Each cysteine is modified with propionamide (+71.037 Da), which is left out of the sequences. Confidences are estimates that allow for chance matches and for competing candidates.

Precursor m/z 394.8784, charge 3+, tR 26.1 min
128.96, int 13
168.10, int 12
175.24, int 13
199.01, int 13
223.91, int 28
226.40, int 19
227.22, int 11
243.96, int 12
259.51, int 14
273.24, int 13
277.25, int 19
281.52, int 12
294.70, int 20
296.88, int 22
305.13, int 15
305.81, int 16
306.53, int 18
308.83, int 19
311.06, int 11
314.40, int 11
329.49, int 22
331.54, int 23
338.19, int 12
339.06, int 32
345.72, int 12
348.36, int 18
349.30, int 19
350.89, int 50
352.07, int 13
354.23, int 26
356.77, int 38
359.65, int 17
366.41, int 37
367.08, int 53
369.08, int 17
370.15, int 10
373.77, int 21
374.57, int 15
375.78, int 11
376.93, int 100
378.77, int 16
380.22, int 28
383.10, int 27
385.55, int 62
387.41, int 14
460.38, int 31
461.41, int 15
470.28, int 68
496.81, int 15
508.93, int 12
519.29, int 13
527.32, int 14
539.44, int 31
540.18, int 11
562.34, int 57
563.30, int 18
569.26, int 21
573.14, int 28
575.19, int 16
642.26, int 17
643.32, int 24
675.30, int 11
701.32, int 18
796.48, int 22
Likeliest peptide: DKSEIAGIGHR - high
Formula: C49H83N17O17
Mass error: -1.6 ppm
Matched intensity: 14%
Bonds covered: 6 of 10
Neutral mass: 1181.613 Da
Order taken from the database: S3-E4, G7-H10
Peak labels:
128.96, int 13 unknown
168.10, int 12 unknown
175.24, int 13 y1
199.01, int 13 unknown
223.91, int 28 unknown
226.40, int 19 unknown
227.22, int 11 unknown
243.96, int 12 unknown
259.51, int 14 unknown
273.24, int 13 unknown
277.25, int 19 unknown
281.52, int 12 unknown
294.70, int 20 unknown
296.88, int 22 unknown
305.13, int 15 unknown
305.81, int 16 y6²⁺
306.53, int 18 unknown
308.83, int 19 unknown
311.06, int 11 unknown
314.40, int 11 unknown
329.49, int 22 unknown
331.54, int 23 unknown
338.19, int 12 unknown
339.06, int 32 unknown
345.72, int 12 unknown
348.36, int 18 unknown
349.30, int 19 unknown
350.89, int 50 unknown
352.07, int 13 unknown
354.23, int 26 unknown
356.77, int 38 y10³⁺
359.65, int 17 unknown
366.41, int 37 unknown
367.08, int 53 unknown
369.08, int 17 unknown
370.15, int 10 unknown
373.77, int 21 unknown
374.57, int 15 unknown
375.78, int 11 unknown
376.93, int 100 unknown
378.77, int 16 unknown
380.22, int 28 unknown
383.10, int 27 unknown
385.55, int 62 unknown
387.41, int 14 unknown
460.38, int 31 b4
461.41, int 15 unknown
470.28, int 68 y9²⁺
496.81, int 15 unknown
508.93, int 12 unknown
519.29, int 13 unknown
527.32, int 14 unknown
539.44, int 31 y5
540.18, int 11 unknown
562.34, int 57 unknown
563.30, int 18 unknown
569.26, int 21 unknown
573.14, int 28 unknown
575.19, int 16 unknown
642.26, int 17 unknown
643.32, int 24 unknown
675.30, int 11 unknown
701.32, int 18 unknown
796.48, int 22 unknown

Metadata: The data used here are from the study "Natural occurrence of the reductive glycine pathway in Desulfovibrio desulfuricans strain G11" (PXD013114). Source organism: Desulfovibrio falkowii. Tests whether Desulfovibrio desulfuricans strain G11 fixes CO2 through the reductive glycine pathway. Label-free proteomes of cells grown autotrophically (H2/CO2/sulphate) were compared with cells grown heterotrophically with added acetate (acetate/H2/CO2/sulphate), in biological replicates; only two heterotrophic runs are in this set. Recorded for this sample: strain: G11 (DSM 7057); material: cells; medium: heterotrophic (acetate/H2/CO2/sulphate); time: late exponential phase. The protease used was trypsin. MS/MS on LTQ Orbitrap, fragmentation by CID. The fragment scans are low resolution (about ±0.5 m/z).